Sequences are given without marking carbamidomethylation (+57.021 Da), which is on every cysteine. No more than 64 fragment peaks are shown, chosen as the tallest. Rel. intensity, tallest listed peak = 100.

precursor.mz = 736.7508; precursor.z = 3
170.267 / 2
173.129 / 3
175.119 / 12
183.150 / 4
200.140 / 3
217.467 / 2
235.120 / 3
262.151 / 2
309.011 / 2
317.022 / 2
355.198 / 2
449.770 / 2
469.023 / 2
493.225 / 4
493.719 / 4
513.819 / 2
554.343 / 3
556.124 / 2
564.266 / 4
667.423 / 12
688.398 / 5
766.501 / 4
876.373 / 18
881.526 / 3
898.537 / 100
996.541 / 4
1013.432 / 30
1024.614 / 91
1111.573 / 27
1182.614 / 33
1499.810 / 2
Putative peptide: GRGGIIIVDDDAKPIGIITER (prob. 99%)
PTMs: none; Calculated monoisotopic mass: 2207.2274 Da; Error: +1.4 ppm; Explained intensity: 54%; Bond coverage: 10 of 20; From protein: Putative CBS domain-containing signal transduction (NVIE_024740, A0A060HML9); Location: 39-59; Organism: Nitrososphaera viennensis; Neutral mass: 2207.231 Da
Assigned peaks: 175.119 = y1, 688.398 = y6, 898.537 = y8, 449.770 = y8++, 513.819 = y9++, 554.343 = b6, 667.423 = b7, 766.501 = b8, 881.526 = b9, 996.541 = b10, 1111.573 = b11, 1182.614 = b12, 200.140 = internal AK

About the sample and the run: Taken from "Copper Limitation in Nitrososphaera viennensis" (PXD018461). The specimen is from Nitrososphaera viennensis EN76. Biomass filtered, bead-beating lysis, TRIzol protein extraction, methanol/acetone wash, in-solution Lys-C/trypsin digestion, desalting; 0.5 µg peptides on EASY-Spray C18, label-free DDA HCD on Q Exactive Plus. Recorded for this sample: strain: EN76; material: cells; treatment: copper limitation (TETA chelator); time: 13 days; extract: TRIzol protein extract. Proteins were cut into peptides with trypsin. For these measurements the instrument was Q Exactive Plus. Peaks come from MaxQuant's processed lists, in which most multiply charged fragments are given as 1+.